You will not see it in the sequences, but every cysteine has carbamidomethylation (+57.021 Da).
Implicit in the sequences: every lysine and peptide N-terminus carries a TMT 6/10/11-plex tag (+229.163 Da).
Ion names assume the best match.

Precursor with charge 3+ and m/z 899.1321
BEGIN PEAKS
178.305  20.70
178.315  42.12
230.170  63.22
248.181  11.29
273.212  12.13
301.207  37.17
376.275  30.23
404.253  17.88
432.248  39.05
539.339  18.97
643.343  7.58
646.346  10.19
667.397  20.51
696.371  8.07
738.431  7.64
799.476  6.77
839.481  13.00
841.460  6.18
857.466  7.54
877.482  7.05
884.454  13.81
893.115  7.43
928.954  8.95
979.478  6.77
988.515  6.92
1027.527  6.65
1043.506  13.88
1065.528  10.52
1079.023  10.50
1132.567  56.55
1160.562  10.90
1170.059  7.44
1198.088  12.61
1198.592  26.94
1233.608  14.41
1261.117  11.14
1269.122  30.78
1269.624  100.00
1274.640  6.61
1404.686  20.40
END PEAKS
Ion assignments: 376.28 -> y1, 539.34 -> y2, 667.40 -> y4, 738.43 -> y5, 839.48 -> y6, 1404.69 -> y12, 1132.57 -> y19(2+), 1198.09 -> y20(2+), 301.21 -> b1, 432.25 -> b2, 643.34 -> b4, 857.47 -> b6, 988.52 -> b7, 646.35 -> b9(2+), 928.95 -> b15(2+), 979.48 -> b16(2+), 1043.51 -> b18(2+), 1079.02 -> b19(2+), 1160.56 -> b20(2+), 273.21 -> a1, 404.25 -> a2, 230.17 -> tag ion, 1198.59 -> y20(2+) 13C
Assignment: AMPNTLMFRPAD[Dehydrated]GNETAGAYK
How sure: 0.75
Next best: AMPNTLMFRPADGNE[Dehydrated]TAGAYK (confidence 0.10)
Measured neutral mass: 2694.374 Da

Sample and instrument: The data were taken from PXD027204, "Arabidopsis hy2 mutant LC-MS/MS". organism=Arabidopsis thaliana. Recorded for this sample: strain: Col-4; material: seedlings; genotype: wild type; medium: half-strength Murashige and Skoog, 1% sucrose, agar; fraction: 5. The peptides come from proteins digested with trypsin. Acquired on Orbitrap Fusion Lumos with HCD.